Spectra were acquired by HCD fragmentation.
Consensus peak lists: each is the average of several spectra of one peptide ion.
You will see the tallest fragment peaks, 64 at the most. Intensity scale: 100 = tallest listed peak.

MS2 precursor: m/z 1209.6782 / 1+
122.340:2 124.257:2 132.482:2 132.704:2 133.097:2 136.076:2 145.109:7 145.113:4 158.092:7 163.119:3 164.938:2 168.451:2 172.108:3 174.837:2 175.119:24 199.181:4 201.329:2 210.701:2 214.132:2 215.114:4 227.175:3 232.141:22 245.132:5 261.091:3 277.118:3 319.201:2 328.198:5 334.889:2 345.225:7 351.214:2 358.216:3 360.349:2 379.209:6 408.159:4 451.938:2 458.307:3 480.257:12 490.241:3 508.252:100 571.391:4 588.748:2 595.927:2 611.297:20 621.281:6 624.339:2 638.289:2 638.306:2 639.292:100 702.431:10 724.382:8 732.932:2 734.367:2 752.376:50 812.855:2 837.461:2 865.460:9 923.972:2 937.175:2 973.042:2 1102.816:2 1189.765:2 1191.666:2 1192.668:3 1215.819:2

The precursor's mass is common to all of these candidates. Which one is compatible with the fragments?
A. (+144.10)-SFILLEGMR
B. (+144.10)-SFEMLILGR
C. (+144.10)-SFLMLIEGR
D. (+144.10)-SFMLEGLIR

Which one? B, (+144.10)-SFEMLILGR. Per candidate, the matched b and y ions number 3 for A, 11 for B, 3 for C and 5 for D.

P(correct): 0.99
Fragment annotation: 145.109 intact tag | 175.119 y1 | 199.181 LI-CO internal | 214.132 y2-H2O | 227.175 LI internal | 232.141 b1 | 245.132 ML internal | 261.091 EM internal | 277.118 FE internal | 345.225 y3 | 351.214 a2 | 358.216 MLI internal | 379.209 b2 | 408.159 FEM internal | 458.307 y4 | 480.257 a3 | 508.252 b3 | 571.391 y5 | 611.297 a4 | 621.281 b4-H2O | 639.292 b4 | 702.431 y6 | 724.382 a5 | 734.367 b5-H2O | 752.376 b5 | 837.461 a6 | 865.460 b6 | 1191.666 p-H2O | 1192.668 p-H2O isotope